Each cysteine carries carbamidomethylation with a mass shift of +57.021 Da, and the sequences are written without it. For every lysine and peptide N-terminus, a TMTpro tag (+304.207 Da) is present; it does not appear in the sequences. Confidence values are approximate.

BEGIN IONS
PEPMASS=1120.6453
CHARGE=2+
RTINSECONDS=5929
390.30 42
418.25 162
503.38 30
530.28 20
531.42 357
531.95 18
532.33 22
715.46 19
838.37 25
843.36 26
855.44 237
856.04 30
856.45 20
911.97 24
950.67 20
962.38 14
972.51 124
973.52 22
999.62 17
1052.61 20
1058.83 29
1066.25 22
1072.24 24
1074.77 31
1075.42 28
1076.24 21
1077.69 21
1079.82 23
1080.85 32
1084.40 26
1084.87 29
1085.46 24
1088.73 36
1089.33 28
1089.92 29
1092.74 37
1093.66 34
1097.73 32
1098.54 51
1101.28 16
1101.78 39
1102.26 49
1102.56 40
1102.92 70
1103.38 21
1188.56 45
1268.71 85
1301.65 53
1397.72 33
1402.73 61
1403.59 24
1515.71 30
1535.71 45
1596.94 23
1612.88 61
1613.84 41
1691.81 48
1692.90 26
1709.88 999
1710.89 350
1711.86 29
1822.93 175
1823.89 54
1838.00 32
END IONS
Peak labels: {"715.46": "y7+", "843.36": "y8+", "972.51": "y9+", "1188.56": "y11+", "1301.65": "y12+", "1402.73": "y13+", "1515.71": "y14+", "1612.88": "y15+", "1709.88": "y16+", "855.44": "y16++", "1822.93": "y17+", "911.97": "y17++", "418.25": "b1+", "531.42": "b2+", "1052.61": "b7+", "1268.71": "b9+", "1397.72": "b10+", "1596.94": "b12+", "1838.00": "b15+", "1691.81": "y16-H2O+", "390.30": "a1+", "503.38": "a2+", "973.52": "y9+ iso1", "1403.59": "y13+ iso1", "1613.84": "y15+ iso1", "1710.89": "y16+ iso1", "1823.89": "y17+ iso1"}
Candidates, best first:
1. LLPPLTITDEQAAAVLDR, fair
2. LLPPLTLTDEQAAAVLDR, speculative
Neutral mass: 2239.276 Da

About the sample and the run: Derived from Streptomyces formicae. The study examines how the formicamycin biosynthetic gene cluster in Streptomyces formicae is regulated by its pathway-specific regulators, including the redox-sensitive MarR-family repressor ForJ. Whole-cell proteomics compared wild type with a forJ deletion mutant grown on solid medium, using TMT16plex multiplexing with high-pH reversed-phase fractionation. The sample: material: whole-cell biomass; medium: SFM agar; time: 5 days growth. The protein sample was treated with trypsin for digestion. How were the spectra acquired? On Orbitrap Eclipse, using CID. Fragment tolerance: 0.5 m/z.